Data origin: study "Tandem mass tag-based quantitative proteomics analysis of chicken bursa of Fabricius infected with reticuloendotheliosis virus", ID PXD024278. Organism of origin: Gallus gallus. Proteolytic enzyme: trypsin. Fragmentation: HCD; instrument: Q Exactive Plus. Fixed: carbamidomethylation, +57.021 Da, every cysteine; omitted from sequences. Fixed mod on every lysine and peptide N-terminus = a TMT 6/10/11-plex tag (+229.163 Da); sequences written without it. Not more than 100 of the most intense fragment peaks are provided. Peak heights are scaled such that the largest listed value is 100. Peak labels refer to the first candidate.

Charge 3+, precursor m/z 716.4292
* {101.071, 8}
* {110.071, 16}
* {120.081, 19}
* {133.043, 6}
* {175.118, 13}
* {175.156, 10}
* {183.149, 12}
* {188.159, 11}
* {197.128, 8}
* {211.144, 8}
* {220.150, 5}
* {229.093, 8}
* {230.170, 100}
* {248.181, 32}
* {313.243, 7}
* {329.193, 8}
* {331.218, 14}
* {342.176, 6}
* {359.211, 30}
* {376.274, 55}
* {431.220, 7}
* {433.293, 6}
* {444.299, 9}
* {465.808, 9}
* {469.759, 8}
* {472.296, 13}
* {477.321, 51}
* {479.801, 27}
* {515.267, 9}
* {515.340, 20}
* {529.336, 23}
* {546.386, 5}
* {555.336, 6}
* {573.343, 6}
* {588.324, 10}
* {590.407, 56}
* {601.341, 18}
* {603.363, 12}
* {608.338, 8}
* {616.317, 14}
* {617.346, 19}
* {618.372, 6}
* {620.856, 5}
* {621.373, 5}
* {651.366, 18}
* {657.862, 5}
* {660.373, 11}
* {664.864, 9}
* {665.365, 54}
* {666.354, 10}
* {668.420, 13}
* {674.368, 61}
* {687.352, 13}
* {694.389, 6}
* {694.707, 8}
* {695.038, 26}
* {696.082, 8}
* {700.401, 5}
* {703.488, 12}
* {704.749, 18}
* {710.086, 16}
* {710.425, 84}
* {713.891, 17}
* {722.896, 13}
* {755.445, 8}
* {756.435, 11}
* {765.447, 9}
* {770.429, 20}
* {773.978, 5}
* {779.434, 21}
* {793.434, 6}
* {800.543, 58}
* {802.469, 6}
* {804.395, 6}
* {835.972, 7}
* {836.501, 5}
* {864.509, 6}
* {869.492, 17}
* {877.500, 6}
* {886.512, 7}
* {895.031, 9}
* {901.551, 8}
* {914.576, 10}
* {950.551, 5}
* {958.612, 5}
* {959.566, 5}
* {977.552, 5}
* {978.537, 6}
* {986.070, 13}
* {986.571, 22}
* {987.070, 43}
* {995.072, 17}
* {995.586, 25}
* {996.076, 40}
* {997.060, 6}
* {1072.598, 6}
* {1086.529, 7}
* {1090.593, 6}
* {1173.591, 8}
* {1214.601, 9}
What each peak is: -
Likeliest peptide: unknown
Precursor neutral mass: 2146.266 Da